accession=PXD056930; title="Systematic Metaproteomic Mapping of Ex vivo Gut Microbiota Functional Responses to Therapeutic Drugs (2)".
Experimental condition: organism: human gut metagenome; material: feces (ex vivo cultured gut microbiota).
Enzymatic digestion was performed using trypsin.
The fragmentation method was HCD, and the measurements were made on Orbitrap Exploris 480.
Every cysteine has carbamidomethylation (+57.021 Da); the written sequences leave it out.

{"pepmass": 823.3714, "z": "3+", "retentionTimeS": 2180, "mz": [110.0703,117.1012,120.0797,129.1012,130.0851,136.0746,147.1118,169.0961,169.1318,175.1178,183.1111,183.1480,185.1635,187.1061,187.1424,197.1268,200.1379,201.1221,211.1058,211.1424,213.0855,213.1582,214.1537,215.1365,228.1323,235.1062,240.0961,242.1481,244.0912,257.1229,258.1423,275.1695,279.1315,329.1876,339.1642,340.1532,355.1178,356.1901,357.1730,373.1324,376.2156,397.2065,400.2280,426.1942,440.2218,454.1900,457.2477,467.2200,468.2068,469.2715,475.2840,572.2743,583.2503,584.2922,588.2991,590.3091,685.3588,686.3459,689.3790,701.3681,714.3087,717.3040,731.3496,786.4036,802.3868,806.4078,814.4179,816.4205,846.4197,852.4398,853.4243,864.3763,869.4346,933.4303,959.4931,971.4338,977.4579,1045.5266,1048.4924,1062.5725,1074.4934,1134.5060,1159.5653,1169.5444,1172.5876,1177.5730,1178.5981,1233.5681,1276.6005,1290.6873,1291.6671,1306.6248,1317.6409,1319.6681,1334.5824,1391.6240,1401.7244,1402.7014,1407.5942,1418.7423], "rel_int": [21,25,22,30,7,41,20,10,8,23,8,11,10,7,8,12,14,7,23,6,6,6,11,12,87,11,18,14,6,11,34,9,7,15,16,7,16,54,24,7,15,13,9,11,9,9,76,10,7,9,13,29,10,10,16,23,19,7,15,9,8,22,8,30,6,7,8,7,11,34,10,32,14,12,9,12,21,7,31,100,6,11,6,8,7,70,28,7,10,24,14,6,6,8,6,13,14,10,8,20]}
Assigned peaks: 110.0703 Imm-H, 136.0746 Imm-Y, 175.1178 y1+, 258.1423 b3+, 400.2280 y3+, 440.2218 y4-NH3+, 457.2477 y4+, 467.2200 y8++, 572.2743 y5+, 685.3588 y6+, 786.4036 y7+, 869.4346 y8-CH4SO+, 933.4303 y8+, 971.4338 b9+, 1134.5060 b10+, 1169.5444 y11-CH4SO+, 1334.5824 y12+, 1407.5942 b13+
Peptide: SGIMCTIHAYTGDQM[Oxidation]TLDGPQR
Match probability: 99%
Also possible: none
Modifications: oxidation on M15
Chemical formula: C101H162N30O36S3
Calculated monoisotopic mass: 2467.0930 Da
Error: -0.3 ppm
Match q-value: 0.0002
Precursor neutral mass: 2467.092 Da
Residues the ladder does not order: S1-I3, M4-A9, T11-D13, P20-Q21
Looks chimeric with: VQQLDPIYVDVTQK (2+), giving 147.1118 y1+, 228.1323 b2+, 275.1695 y2+, 356.1901 b3+, 376.2156 y3+, 469.2715 b4+, 475.2840 y4+, 590.3091 y5+, 689.3790 y6+, 852.4398 y7+, 1062.5725 y9+, 1290.6873 y11+, 1418.7423 y12+